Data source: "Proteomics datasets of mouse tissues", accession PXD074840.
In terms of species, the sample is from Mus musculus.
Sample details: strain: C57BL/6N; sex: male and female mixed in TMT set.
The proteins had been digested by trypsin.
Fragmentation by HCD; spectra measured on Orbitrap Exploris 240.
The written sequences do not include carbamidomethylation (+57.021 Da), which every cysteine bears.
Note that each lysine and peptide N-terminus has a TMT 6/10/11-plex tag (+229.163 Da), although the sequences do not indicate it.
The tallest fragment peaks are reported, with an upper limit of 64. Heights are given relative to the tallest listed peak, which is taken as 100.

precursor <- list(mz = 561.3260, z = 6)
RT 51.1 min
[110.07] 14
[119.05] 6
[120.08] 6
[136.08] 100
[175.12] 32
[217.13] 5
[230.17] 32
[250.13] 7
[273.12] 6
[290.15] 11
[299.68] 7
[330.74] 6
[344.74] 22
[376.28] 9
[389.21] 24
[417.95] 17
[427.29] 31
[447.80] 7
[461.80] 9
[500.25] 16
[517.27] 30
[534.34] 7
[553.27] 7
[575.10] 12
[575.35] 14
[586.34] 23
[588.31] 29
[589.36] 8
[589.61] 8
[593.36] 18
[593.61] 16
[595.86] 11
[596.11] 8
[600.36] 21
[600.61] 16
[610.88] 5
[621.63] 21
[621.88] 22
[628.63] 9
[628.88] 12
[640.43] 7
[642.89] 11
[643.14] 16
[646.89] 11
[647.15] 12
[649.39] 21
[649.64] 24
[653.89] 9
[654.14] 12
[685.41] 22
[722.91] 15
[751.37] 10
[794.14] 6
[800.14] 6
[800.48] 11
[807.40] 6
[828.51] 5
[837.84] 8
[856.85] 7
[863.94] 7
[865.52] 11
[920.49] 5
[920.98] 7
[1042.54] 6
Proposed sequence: KTPHKPFLLFRDETLTYAQVDR
Estimated confidence: very high
PTMs: only the fixed ones
Formula: C147[13C]12H251N36[15N]3O40
Calculated monoisotopic mass: 3361.9119 Da
From protein: Long-chain fatty acid transport protein 2 (Slc27a2, O35488)
Precursor neutral mass: 3361.912 Da
Order not fixed by the main ion series: K1-T2, P3-H4, P6-F7, F10-T14
Fragment matches:
  136.08 immonium Y
  175.12 y1
  230.17 tag ion
  427.29 b5^3
  517.27 y4
  588.31 y5
  389.21 y3
  344.74 b2^2
  500.25 y4-NH3
  110.07 immonium H
  290.15 y2
  800.48 b14^3 iso1
  751.37 y6
  461.80 b4^2
  837.84 b15^3
  863.94 y14^2
  920.98 y15^2 iso1
  640.43 b5^2
  250.13 y4-H2O^2
  807.40 y13^2
  800.14 b14^3
  273.12 y2-NH3
  1042.54 y17^2
  120.08 immonium F
  920.49 y15^2